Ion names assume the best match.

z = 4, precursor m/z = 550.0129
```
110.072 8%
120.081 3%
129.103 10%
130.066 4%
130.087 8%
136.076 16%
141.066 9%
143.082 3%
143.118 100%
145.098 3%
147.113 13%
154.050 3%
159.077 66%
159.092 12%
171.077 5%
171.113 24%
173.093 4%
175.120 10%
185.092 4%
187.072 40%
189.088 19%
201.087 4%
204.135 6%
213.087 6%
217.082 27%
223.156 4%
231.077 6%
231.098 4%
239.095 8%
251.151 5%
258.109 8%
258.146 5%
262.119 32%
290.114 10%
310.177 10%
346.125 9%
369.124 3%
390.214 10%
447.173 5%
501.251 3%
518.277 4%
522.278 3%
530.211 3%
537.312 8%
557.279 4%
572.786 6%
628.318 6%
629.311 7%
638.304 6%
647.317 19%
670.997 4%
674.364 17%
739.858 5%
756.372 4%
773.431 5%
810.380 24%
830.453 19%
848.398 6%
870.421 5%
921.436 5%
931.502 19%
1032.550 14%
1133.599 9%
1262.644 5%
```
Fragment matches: immonium H (110.072); a2 (159.077); immonium W (159.092); y1 (175.120); b2 (187.072); b3 (258.109); y4-NH3 (557.279); y9²⁺ (572.786); y5-NH3 (628.318); y10²⁺ (638.304); y15³⁺ (647.317); y16³⁺ (670.997); y6-NH3 (756.372); y7-NH3 (870.421)
Rank 1: DAAEHRELMAWNQAENRR
Chance of being right: 90%
Not ruled out: none in contention
Modifications: none
Formula: C90H141N33O30S
Monoisotopic mass: 2196.0243 Da
Share of listed intensity explained: 27%
From protein: Small ribosomal subunit protein mS26 (MRPS26, Q9BYN8)
Organism: Homo sapiens
Order not fixed by the main ion series: D1-A2, E4-L8, A10-R17

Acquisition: Sample species: Homo sapiens. Sample details: strain: HEK293T; material: cells; method: Q Exactive, data-dependent MS/MS. The protein sample was treated with trypsin for digestion. Ion dissociation was performed by HCD.